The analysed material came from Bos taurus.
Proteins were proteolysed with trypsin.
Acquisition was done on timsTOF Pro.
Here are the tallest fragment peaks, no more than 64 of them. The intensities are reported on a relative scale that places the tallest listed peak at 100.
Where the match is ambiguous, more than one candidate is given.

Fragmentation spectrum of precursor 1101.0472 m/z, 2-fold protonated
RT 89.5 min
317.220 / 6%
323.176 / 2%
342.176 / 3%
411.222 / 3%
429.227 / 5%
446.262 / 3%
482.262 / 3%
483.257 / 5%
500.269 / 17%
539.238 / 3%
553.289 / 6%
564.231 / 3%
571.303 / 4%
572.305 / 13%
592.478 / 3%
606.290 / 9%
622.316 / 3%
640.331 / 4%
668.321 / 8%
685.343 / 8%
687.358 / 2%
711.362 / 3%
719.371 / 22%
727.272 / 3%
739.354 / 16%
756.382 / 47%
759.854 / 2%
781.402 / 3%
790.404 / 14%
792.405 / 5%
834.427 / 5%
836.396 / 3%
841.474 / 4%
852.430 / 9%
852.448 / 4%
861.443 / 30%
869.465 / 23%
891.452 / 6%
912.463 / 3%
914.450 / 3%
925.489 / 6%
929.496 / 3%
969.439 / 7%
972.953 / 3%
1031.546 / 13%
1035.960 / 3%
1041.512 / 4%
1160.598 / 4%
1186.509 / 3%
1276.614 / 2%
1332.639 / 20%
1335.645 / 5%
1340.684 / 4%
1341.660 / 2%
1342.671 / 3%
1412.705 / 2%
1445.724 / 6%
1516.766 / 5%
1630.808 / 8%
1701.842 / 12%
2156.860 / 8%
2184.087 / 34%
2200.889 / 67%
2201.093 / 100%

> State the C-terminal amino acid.
K (lysine).

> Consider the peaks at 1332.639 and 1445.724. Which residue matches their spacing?
They sit 113.085 apart, and that matches leucine or isoleucine (L/I) (residue mass 113.084).

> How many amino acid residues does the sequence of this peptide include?
22 residues long.

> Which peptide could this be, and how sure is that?
SLDLAANALGDEGIAALC[+57.0215]EGLK
Match probability: 99%

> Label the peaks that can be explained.
y3: 317.220
y4: 446.262
y5: 606.290
y6: 719.371
y7: 790.404
y8: 861.443
y10: 1031.546
y11: 1160.598
y13: 1332.639
y14: 1445.724
y15: 1516.766
y16: 1630.808
y17: 1701.842
b4: 429.227
b5: 500.269
b6: 571.303
b7: 685.343
b8: 756.382
b9: 869.465
b11: 1041.512
b14: 1340.684
b4-H2O: 411.222
b5-H2O: 482.262
b6-H2O: 553.289
b7-NH3: 668.321
b8-NH3: 739.354
b9-NH3: 852.448
a9: 841.474
precursor: 2201.093

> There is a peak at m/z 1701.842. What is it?
For m/z 1701.842, the assignment is y17: the last 17 residues (ANALGDEGIAALCEGLK), charge 1+.

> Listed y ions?
y3, y4, y5, y6, y7, y8, y10, y11, y13, y14, y15, y16 and y17.

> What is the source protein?
NACHT, LRR and PYD domains-containing protein 5 (NLRP5, Q647I9), residues 968 to 989.

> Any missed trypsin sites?
No missed cleavages.